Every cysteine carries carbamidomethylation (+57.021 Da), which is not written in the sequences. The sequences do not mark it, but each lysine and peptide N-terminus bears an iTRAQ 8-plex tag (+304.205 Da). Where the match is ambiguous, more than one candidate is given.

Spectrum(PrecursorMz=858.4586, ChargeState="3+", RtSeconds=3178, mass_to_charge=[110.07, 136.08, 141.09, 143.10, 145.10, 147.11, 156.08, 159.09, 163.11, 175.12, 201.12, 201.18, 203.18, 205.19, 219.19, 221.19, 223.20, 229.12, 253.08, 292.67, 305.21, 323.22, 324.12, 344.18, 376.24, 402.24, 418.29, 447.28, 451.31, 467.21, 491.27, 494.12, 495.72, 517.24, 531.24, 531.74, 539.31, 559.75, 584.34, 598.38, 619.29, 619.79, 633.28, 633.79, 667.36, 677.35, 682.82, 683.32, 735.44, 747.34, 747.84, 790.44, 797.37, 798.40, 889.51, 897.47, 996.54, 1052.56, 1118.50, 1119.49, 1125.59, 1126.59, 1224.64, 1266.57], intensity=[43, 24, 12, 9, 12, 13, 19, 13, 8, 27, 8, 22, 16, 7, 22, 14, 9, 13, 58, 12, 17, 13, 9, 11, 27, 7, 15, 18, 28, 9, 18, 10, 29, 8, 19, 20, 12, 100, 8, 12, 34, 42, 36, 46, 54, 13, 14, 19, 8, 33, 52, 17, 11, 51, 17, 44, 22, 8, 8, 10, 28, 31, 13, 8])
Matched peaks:
451.31  y_1
598.38  y_2
735.44  y_3
376.24  b_1
491.27  b_2
677.35  b_3
790.44  b_4
889.51  b_5
1052.56  b_6
110.07  imm(H)
136.08  imm(Y)
159.09  imm(W)
Likeliest peptide: ADWIVYVTDAGQSQHFK
Confidence: 99%
Elemental formula: C104[13C]14H177N29[15N]2O33
Theoretical neutral mass: 2572.3535 Da
Precursor error: +0.2 ppm
Intensity explained: 17%
Bonds covered: 9 of 16
Organism: Penaeus vannamei
Precursor neutral mass: 2572.354 Da

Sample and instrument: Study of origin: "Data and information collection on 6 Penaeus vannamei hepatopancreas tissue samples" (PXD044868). The sample derives from Penaeus vannamei. Sample conditions: material: hepatopancreas; treatment: white spot syndrome virus infection; time: 12 h post infection. The digesting enzyme was trypsin. The measurements were made on Q Exactive HF.